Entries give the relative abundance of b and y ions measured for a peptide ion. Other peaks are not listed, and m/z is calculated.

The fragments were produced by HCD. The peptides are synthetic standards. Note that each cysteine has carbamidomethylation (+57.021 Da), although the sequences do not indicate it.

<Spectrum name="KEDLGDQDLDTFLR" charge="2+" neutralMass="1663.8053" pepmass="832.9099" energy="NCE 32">
<mzs>175.119 258.145 288.203 373.172 435.271 486.256 504.261 536.319 543.277 565.254 615.778 646.828 651.346 658.304 704.341 764.430 768.862 786.363 879.457 901.390 1007.516 1014.474 1122.543 1129.501 1179.564 1230.548 1292.648 1377.617 1407.675 1490.701 1536.718</mzs>
<intensities>385 218 103 452 128 209 6 999 84 8 23 13 255 345 6 576 11 42 337 146 573 35 260 158 986 37 445 27 544 26 338</intensities>
<ion>"y1" "b2" "y2" "b3" "y3" "b4" "y8(2+)" "y4" "b5" "b10(2+)" "b11(2+)" "y11(2+)" "y5" "b6" "y12(2+)" "y6" "y13(2+)" "b7" "y7" "b8" "y8" "b9" "y9" "b10" "y10" "b11" "y11" "b12" "y12" "b13" "y13"</ion>
</Spectrum>

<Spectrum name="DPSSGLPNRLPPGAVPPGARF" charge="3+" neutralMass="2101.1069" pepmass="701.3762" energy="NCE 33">
<mzs>166.086 213.087 274.153 300.119 322.187 322.679 372.214 387.151 444.173 450.246 462.730 484.769 519.272 533.296 547.299 557.257 567.799 616.325 644.352 644.836 654.309 667.888 680.354 724.910 729.889 743.420 773.436 814.457 829.978 858.489 871.478 902.005 924.453 945.521 968.531 1037.537 1065.584 1178.668 1359.702 1458.770</mzs>
<intensities>16 236 98 177 9 462 4 37 187 34 115 43 61 316 287 197 43 9 930 22 5 23 44 25 11 59 999 25 96 338 71 294 57 251 216 106 128 15 15 5</intensities>
<ion>"y1" "b2" "y5(2+)" "b3" "y2" "y6(2+)" "y7(2+)" "b4" "b5" "y4" "b9(2+)" "y10(2+)" "b10(2+)" "y11(2+)" "y5" "b6" "b11(2+)" "b12(2+)" "y6" "b13(2+)" "b7" "y13(2+)" "b14(2+)" "y14(2+)" "b15(2+)" "y7" "y15(2+)" "y8" "y16(2+)" "y17(2+)" "y9" "y18(2+)" "b9" "y19(2+)" "y10" "b10" "y11" "y12" "b14" "b15"</ion>
</Spectrum>

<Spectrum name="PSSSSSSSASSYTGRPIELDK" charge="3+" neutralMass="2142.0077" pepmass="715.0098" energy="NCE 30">
<mzs>147.113 185.092 262.140 272.124 359.156 375.224 446.188 464.267 504.266 514.790 533.220 596.322 620.252 639.838 683.354 707.284 714.403 718.873 762.389 778.321 805.905 820.382 849.421 884.903 892.937 927.526 936.453 941.445 979.969 998.958 1023.485 1028.573 1191.637 1278.669 1365.701 1436.738 1523.770 1610.802 1697.834</mzs>
<intensities>372 752 334 180 120 268 62 13 124 23 32 50 29 79 174 41 310 197 284 16 405 37 528 116 530 140 416 47 979 86 999 171 102 128 181 92 69 41 19</intensities>
<ion>"y1" "b2" "y2" "b3" "b4" "y3" "b5" "y8(2+)" "y4" "y9(2+)" "b6" "y10(2+)" "b7" "y11(2+)" "y12(2+)" "b8" "y6" "y13(2+)" "y14(2+)" "b9" "y15(2+)" "b17(2+)" "y16(2+)" "b18(2+)" "y17(2+)" "y8" "y18(2+)" "b19(2+)" "y19(2+)" "b20(2+)" "y20(2+)" "y9" "y10" "y11" "y12" "y13" "y14" "y15" "y16"</ion>
</Spectrum>

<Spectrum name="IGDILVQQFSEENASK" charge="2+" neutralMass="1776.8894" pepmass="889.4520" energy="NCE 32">
<mzs>147.113 171.113 234.145 286.140 305.182 399.224 419.225 512.308 548.267 611.376 677.310 764.342 911.411 1039.469 1167.528 1266.596 1379.680</mzs>
<intensities>71 37 89 999 62 569 125 147 156 46 120 199 332 143 242 301 125</intensities>
<ion>"y1" "b2" "y2" "b3" "y3" "b4" "y4" "b5" "y5" "b6" "y6" "y7" "y8" "y9" "y10" "y11" "y12"</ion>
</Spectrum>

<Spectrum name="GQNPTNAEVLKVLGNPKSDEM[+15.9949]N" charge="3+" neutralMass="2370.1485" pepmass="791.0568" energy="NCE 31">
<mzs>133.061 186.087 280.096 300.130 397.183 409.139 418.676 498.231 524.166 611.198 626.338 674.332 682.880 730.874 739.293 780.409 836.345 844.930 880.448 911.422 937.470 950.388 982.016 987.994 1007.410 1024.506 1036.520 1093.542 1120.494 1219.562 1251.669 1347.657 1460.741 1559.810</mzs>
<intensities>161 999 120 272 10 32 17 40 12 54 14 41 8 31 14 40 293 49 57 9 80 55 10 74 259 13 426 186 152 83 9 40 28 12</intensities>
<ion>"y1" "b2" "y2" "b3" "b4" "y3" "y7(2+)" "b5" "y4" "y5" "b12(2+)" "y12(2+)" "b13(2+)" "y13(2+)" "y6" "y14(2+)" "y7" "y15(2+)" "y16(2+)" "b9" "y17(2+)" "y8" "b19(2+)" "y18(2+)" "y9" "b10" "y19(2+)" "y20(2+)" "y10" "y11" "b12" "y12" "y13" "y14"</ion>
</Spectrum>